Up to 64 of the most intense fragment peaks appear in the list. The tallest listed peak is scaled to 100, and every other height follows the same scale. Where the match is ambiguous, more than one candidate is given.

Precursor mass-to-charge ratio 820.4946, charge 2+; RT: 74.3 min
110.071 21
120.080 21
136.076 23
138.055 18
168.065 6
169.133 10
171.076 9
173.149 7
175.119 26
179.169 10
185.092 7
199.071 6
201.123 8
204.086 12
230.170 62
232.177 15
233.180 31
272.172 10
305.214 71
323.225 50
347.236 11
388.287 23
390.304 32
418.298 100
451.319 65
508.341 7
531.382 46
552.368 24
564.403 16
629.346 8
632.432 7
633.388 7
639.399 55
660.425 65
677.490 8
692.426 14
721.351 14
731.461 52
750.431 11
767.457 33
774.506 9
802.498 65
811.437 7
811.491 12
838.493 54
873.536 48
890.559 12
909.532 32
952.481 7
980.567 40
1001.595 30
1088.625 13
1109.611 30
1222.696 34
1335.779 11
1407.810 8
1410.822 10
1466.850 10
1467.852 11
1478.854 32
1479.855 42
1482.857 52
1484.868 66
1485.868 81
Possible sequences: {"(+304.21)-LLEAAAQSTK(+304.21)": 0.99}
Modifications: a TMTpro tag on the N-terminus and a TMTpro tag on K10
Molecular formula: C60[13C]14H128N14[15N]4O22
Share of listed intensity explained: 53%
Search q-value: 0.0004
From protein: Plectin (PLEC, Q15149)
Organism: Homo sapiens
Precursor neutral mass: 1638.975 Da
Order taken from the database: none
Annotation: 305.21 intact tag | 390.30 a1 | 418.30 b1 | 451.32 y1 | 531.38 b2 | 552.37 y2 | 632.43 a3 | 639.40 y3 | 660.43 b3 | 731.46 b4 | 750.43 y4-NH3 | 767.46 y4 | 774.51 a5 | 802.50 b5 | 811.49 precursor-H2O 2+ | 838.49 y5 | 873.54 b6 | 909.53 y6 | 980.57 y7 | 1001.60 b7 | 1088.63 b8 | 1109.61 y8 | 1222.70 y9

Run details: Species sampled: Homo sapiens. The digest was prepared with trypsin. Data were collected with HCD fragmentation on Orbitrap Exploris 480.